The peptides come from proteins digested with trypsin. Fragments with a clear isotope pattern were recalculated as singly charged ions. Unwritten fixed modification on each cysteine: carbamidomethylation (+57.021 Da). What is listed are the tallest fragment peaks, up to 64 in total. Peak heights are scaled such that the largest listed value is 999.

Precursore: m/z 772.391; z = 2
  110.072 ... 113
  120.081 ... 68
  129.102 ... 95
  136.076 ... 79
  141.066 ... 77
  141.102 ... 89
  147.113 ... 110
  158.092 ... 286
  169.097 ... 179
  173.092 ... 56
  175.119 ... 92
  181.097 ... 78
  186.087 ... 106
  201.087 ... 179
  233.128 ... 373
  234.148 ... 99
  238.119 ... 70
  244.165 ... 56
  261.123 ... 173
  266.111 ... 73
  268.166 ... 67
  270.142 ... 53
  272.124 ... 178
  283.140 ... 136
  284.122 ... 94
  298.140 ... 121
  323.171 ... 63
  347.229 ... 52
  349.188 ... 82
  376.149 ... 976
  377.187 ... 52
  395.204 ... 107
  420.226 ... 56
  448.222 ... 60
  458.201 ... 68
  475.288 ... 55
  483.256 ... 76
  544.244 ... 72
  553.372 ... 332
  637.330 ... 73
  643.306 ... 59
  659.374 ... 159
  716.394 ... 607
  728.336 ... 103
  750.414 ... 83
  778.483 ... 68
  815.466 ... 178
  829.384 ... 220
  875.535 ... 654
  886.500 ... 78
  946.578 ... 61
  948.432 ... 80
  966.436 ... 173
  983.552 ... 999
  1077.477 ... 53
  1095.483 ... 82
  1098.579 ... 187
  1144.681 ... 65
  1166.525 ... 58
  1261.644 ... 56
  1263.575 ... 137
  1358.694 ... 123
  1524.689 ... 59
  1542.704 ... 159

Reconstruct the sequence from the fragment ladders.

The neutral mass calculated from the precursor m/z 772.391 and charge 2+ is 1542.767 Da.

The y series goes from the C-terminus, and its starting value is water plus a proton (19.018):
y1 147.113: +128.095 = K
y2 234.148: +87.035 = S
y3 347.229: +113.081 = L/I
y? 475.288: +128.059 = a gap (could be Q, or A + G, in either order)
y? 659.374: +184.086 = a gap (could be P + S, in either order)
y? 716.394: +57.020 = G
y? 815.466: +99.072 = V
y? 886.500: +71.034 = A
y? 983.552: +97.052 = P
y? 1098.579: +115.027 = D
y? 1261.644: +163.065 = Y
y? 1358.694: +97.050 = P
Spacing between the final y ion and MH+: 185.08 = a gap (could be A + N, or G + Q, in either order)

b series from the N-terminal end, starting value H+ (1.007):
b2 186.087: +185.080 = a gap (could be A + N, or G + Q, in either order)
b3 283.140: +97.053 = P

Sequence with mass gaps: [gap 185.080]PYDPAVG[gap 184.086][gap 128.059]LSK. Read L as L or I.

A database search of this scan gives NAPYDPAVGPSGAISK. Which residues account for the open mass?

185.080 Da is NA, whose residues add up to 185.080.
184.086 Da is PS, whose residues add up to 184.085.
128.059 Da is GA, whose residues add up to 128.059.
The peptide's calculated mass is 1542.768 Da.

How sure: 0.99
Fragment assignments:
y1-H2O 129.102
immonium Y 136.076
y1 147.113
a2 158.092
b2 186.087
y2 234.148
b3-NH3 266.111
int PAV 268.166
b3 283.140
int DPA 284.122
y3 347.229
int PYD 376.149
y5 475.288
int PYDPA 544.244
int PYDPAV 643.306
y7 659.374
y8 716.394
y9 815.466
y10 886.500
y11 983.552
y12 1098.579
y13 1261.644
y14 1358.694